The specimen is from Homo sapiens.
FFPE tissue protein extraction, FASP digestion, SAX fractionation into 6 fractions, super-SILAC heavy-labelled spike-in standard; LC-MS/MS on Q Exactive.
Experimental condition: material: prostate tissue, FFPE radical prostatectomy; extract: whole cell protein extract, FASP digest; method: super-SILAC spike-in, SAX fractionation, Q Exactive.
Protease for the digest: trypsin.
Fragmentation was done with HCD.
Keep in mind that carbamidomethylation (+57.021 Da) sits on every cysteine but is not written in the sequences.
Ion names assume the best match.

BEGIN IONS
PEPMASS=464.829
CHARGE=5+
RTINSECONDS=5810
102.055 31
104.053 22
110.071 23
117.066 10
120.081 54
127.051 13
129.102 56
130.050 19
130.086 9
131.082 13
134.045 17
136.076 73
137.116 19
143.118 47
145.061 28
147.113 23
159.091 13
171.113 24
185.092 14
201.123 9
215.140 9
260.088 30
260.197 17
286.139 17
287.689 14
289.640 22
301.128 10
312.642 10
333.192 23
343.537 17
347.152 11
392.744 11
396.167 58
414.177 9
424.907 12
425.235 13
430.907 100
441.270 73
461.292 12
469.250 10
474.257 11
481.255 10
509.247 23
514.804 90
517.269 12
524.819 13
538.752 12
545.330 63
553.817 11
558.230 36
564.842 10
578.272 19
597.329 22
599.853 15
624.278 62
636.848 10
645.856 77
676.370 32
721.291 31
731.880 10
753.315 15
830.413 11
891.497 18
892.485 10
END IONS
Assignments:
a1 102.055
imm(H) 110.071
internal SG-CO 117.066
imm(F) 120.081
internal SG-H2O 127.051
y1-H2O 129.102
y1-NH3 130.086
internal SG 145.061
y1 147.113
imm(W) 159.091
internal PS 185.092
internal SGD 260.088
y4++ 287.689
b5-H2O++ 312.642
y2 333.192
b3-H2O 396.167
b3 414.177
y11+++ 430.907
y3 461.292
y12+++ 469.250
b4-H2O 509.247
y14+++ 517.269
y9++ 553.817
y10++ 597.329
b5-H2O 624.278
y11-H2O++ 636.848
y11++ 645.856
y13++ 731.880
b6-H2O 753.315
y7 891.497
Leading candidate: EFHLN[Deamidated]ESGDPSSKSTEIKWK, probability 99%
Modifications: deamidation on N5
Theoretical neutral mass: 2319.1019 Da
Protein: Protein SET (SET, Q01105)
Protein positions: 155-174
Stretches of unproven order: E1-H3, L4-E6, S12-K13, S14-E16